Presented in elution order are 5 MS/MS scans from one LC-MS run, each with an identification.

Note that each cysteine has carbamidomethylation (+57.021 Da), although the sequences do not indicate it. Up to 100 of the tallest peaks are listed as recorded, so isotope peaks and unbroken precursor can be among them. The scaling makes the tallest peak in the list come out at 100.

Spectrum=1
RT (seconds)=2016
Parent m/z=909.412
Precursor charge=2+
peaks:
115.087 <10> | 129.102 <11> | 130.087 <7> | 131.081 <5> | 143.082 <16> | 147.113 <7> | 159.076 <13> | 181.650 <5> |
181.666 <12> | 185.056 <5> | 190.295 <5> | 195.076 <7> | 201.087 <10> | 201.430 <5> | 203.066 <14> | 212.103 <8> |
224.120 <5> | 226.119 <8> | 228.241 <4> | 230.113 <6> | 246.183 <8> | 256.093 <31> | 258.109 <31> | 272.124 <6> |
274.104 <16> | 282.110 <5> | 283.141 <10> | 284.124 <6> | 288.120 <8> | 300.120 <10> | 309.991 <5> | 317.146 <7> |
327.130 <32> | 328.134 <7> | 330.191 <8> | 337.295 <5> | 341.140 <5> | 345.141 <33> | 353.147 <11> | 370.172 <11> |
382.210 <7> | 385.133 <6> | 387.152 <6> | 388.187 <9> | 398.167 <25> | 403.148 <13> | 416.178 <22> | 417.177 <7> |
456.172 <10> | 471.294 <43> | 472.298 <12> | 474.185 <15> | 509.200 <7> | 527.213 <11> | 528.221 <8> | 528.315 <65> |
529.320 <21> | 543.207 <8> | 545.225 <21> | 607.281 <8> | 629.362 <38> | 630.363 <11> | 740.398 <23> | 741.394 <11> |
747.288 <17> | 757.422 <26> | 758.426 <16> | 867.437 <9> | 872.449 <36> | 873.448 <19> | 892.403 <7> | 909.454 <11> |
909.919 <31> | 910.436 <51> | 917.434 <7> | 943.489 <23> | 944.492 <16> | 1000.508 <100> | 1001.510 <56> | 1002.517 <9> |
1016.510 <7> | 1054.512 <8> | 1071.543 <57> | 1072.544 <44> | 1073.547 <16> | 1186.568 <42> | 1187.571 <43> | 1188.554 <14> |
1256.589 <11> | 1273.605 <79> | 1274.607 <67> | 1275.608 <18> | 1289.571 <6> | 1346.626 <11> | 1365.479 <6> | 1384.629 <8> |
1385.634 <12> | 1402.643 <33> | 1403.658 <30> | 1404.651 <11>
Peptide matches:
  AADSAESDAGADQTGPQVK	high
Monoisotopic mass: 1816.8075 Da; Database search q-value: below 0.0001; Protein's organism: Mycobacterium tuberculosis
Fragment annotation: a2+ at 115.087, y1-H2O+ at 129.102, y1-NH3+ at 130.087, internal SA-CO at 131.081, b2+ at 143.082, y1+ at 147.113, internal SA at 159.076, internal DS-H2O at 185.056, internal AE at 201.087, internal DS at 203.066, internal PQ at 226.119, a3+ at 230.113, y2+ at 246.183, internal ADS-H2O at 256.093, b3+ at 258.109, internal ADS at 274.104, internal GPQ at 283.141, internal SAE at 288.120, a4+ at 317.146, b4-H2O+ at 327.130, b4-H2O+ iso1 at 328.134, b4+ at 345.141, internal GPQV at 382.210, a5+ at 388.187, b5-H2O+ at 398.167, internal DSAE at 403.148, b5+ at 416.178, y4+ at 471.294, y4+ iso1 at 472.298, b6-H2O+ at 527.213, y5+ at 528.315, y5+ iso1 at 529.320, b6+ at 545.225, y6+ at 629.362, y6+ iso1 at 630.363, y7-NH3+ at 740.398, y7-NH3+ iso1 at 741.394, b8+ at 747.288, y7+ at 757.422, y7+ iso1 at 758.426, y8+ at 872.449, y8+ iso1 at 873.448, y9+ at 943.489, y9+ iso1 at 944.492, y10+ at 1000.508, y10+ iso1 at 1001.510, y10+ iso2 at 1002.517, y11-NH3+ at 1054.512, y11+ at 1071.543, y11+ iso1 at 1072.544, y11+ iso2 at 1073.547, y12+ at 1186.568, y12+ iso1 at 1187.571, y13-NH3+ at 1256.589, y13+ at 1273.605, y13+ iso1 at 1274.607, y13+ iso2 at 1275.608, y14-H2O+ at 1384.629, y14-NH3+ at 1385.634, y14+ at 1402.643, y14+ iso1 at 1403.658, y14+ iso2 at 1404.651

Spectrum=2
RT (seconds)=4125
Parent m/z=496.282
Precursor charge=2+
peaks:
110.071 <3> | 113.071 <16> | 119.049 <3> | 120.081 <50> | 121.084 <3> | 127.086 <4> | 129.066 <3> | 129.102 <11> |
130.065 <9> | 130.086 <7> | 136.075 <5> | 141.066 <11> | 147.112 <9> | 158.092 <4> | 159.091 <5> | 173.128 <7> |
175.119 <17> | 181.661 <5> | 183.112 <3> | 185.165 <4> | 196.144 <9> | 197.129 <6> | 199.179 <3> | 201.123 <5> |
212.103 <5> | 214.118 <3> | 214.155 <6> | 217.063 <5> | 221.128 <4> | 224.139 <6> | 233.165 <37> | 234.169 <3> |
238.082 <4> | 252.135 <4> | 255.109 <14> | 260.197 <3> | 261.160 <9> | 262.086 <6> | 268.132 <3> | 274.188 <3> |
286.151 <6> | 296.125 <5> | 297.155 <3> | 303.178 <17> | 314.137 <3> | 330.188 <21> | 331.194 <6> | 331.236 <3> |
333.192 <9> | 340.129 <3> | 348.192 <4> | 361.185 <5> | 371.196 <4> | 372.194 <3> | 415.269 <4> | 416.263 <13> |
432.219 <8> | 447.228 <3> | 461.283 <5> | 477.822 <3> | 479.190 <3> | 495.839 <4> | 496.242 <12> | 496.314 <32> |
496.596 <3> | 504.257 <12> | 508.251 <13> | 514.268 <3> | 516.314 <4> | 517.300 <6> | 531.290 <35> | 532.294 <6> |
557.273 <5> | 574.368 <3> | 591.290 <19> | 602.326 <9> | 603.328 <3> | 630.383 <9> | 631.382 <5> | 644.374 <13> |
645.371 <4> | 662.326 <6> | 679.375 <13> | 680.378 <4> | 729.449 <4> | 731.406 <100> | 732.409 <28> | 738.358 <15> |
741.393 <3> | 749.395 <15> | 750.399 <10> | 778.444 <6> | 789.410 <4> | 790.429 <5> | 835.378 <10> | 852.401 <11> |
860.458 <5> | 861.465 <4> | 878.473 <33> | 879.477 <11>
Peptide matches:
  GGVVYLEVR	fairly high
Monoisotopic mass: 990.5498 Da; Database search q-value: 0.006; Protein's organism: Mycobacterium tuberculosis
Fragment annotation: imm. Y at 136.075, y1-NH3+ at 158.092, y1+ at 175.119, b3+ at 214.118, y2+ at 274.188, y4+ at 516.314, y5+ at 679.375, y5+ iso1 at 680.378, y6+ at 778.444

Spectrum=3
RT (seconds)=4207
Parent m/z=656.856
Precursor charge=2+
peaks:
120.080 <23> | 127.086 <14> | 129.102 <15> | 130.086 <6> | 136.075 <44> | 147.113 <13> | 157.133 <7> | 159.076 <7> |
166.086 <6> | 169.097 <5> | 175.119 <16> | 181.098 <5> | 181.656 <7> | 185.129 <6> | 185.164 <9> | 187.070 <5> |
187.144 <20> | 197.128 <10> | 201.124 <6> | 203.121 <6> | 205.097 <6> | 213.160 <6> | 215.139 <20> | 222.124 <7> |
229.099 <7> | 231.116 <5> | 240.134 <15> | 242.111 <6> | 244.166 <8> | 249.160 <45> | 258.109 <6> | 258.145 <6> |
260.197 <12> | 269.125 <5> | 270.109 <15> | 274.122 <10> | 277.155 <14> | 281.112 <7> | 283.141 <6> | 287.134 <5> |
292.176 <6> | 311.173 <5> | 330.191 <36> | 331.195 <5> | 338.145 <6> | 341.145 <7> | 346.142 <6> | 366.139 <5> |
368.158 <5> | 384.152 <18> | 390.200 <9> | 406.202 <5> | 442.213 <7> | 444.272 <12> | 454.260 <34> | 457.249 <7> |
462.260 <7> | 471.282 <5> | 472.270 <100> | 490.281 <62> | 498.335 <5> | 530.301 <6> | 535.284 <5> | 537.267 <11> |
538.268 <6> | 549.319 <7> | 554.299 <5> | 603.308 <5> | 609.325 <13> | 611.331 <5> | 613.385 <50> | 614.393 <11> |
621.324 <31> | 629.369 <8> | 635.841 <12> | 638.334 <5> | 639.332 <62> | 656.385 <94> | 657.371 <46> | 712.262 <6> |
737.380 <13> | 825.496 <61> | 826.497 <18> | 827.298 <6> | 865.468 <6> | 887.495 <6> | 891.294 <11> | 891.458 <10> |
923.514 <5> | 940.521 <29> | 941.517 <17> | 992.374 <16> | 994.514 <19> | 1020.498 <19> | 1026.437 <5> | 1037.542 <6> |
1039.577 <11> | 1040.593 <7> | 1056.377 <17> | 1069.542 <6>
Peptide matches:
  AAMVDPVVVAANR	fairly high
Monoisotopic mass: 1311.6969 Da; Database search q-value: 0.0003; Protein's organism: Mycobacterium tuberculosis
Fragment annotation: y1+ at 175.119, b3+ at 274.122, y9-NH3++ at 462.260, y5+ at 530.301, y12++ at 621.324, y6+ at 629.369, y8+ at 825.496, y8+ iso1 at 826.497, y9+ at 940.521, y9+ iso1 at 941.517, y10+ at 1039.577

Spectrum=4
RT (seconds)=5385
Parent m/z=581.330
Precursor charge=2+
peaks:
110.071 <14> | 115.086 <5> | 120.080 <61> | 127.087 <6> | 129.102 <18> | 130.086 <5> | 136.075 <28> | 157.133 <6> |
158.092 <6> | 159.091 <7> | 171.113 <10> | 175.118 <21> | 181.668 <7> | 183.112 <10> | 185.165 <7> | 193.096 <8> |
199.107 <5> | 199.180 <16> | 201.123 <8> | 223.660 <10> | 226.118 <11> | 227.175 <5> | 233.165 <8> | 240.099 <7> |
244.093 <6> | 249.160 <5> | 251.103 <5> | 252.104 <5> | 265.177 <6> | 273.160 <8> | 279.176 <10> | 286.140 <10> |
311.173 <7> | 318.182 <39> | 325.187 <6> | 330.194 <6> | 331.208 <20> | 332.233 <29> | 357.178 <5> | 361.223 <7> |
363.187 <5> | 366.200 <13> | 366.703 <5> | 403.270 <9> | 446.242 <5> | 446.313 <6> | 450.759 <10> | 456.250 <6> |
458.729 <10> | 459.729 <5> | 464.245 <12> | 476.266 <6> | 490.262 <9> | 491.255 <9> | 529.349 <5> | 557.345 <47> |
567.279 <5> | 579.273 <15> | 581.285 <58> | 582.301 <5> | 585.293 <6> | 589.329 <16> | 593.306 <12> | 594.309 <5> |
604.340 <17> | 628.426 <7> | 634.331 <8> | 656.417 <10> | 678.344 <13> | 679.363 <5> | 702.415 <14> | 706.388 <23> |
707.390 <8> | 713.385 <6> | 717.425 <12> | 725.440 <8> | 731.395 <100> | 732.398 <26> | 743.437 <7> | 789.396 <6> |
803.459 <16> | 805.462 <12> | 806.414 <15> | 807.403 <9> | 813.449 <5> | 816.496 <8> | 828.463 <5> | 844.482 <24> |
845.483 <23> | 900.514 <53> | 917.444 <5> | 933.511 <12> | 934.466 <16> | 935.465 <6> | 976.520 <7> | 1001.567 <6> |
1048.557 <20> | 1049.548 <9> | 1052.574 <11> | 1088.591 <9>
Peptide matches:
  LGFLPGTLSEK	high
Monoisotopic mass: 1160.6441 Da; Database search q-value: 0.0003; Protein's organism: Mycobacterium tuberculosis
Fragment annotation: imm. F at 120.080, y1-H2O+ at 129.102, y1-NH3+ at 130.086, b2+ at 171.113, b3+ at 318.182, y3+ at 363.187, y7++ at 366.200, y7++ iso1 at 366.703, y4+ at 476.266, y6+ at 634.331, y7-H2O+ at 713.385, y7+ at 731.395, y7+ iso1 at 732.398, y8+ at 844.482, y8+ iso1 at 845.483, y10+ at 1048.557

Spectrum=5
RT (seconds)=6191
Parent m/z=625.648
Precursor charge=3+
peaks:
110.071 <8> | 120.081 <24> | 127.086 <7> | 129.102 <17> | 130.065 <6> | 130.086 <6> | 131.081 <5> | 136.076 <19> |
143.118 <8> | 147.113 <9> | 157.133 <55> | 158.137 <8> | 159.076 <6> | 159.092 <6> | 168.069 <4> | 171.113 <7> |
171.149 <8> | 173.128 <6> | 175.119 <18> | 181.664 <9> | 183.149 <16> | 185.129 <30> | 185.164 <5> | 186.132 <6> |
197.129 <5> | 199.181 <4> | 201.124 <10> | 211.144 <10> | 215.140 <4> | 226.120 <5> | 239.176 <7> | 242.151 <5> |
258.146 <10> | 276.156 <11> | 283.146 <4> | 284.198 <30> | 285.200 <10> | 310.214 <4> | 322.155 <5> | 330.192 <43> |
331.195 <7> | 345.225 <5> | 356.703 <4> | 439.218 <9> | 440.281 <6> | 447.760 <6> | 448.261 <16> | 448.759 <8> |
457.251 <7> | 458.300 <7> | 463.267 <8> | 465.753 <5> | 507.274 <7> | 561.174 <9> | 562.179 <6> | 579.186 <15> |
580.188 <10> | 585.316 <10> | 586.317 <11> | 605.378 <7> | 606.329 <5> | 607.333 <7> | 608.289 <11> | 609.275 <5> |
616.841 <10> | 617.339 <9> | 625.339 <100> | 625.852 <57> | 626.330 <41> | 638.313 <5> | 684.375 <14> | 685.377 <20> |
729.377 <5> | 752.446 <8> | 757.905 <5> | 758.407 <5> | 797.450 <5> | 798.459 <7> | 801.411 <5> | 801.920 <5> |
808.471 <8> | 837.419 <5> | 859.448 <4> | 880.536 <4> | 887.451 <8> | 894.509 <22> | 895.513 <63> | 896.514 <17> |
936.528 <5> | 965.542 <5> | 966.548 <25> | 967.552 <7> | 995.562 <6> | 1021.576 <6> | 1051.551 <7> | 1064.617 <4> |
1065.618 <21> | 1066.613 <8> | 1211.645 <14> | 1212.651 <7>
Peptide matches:
  TGDSGFVSEDKFFIIGR	fairly high
Monoisotopic mass: 1873.9210 Da; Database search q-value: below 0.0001; Protein's organism: Mycobacterium tuberculosis
Fragment annotation: imm. F at 120.081, a2+ at 131.081, b2+ at 159.076, y1+ at 175.119, y3+ at 345.225, y5+ at 605.378, y10++ at 606.329, y6+ at 752.446, y13++ at 757.905, y13++ iso1 at 758.407, y7+ at 880.536, y16++ at 887.451, y8+ at 995.562, y10+ at 1211.645, y10+ iso1 at 1212.651
Apparently also in the isolation window: AIVAPIVGAFYK (2+), giving y1+ at 147.113, b2+ at 185.129, b3+ at 284.198, y6+ at 684.375, y8+ at 894.509, y9+ at 965.542, y10+ at 1064.617

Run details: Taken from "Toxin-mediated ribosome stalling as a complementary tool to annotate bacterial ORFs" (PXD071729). The sample was obtained from Mycobacterium tuberculosis H37Rv. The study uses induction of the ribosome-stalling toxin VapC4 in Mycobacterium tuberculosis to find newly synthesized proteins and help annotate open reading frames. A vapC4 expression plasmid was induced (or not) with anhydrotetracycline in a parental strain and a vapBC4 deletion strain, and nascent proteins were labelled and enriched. Protease: trypsin. Source instrument: Orbitrap Eclipse.